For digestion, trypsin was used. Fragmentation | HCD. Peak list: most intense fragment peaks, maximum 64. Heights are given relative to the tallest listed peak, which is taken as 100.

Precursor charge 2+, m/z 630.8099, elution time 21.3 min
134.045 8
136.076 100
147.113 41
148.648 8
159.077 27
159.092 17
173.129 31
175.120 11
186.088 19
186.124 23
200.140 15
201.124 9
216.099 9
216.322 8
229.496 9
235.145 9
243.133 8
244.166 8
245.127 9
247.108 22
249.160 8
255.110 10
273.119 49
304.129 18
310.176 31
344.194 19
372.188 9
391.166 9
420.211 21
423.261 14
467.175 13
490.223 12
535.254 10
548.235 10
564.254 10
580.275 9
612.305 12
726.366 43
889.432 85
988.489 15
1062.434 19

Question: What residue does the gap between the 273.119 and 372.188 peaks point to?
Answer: For a gap of 99.069, the match is valine (V), with residue mass 99.068.

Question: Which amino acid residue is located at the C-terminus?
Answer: K, lysine.

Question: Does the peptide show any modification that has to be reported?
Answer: No, there is none to report.

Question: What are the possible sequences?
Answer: TGNVYSSEIYK
Probability: 99%
Runners-up: n/a

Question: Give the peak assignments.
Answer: {"y1": 147.113, "y2": 310.176, "y3": 423.261, "y6": 726.366, "y7": 889.432, "y8": 988.489, "b2": 159.077, "b3": 273.119, "b4": 372.188, "b5": 535.254, "b3-H2O": 255.110, "a3": 245.127, "a4": 344.194, "int EI": 243.133, "int YSSE": 467.175, "imm(Y)": 136.076}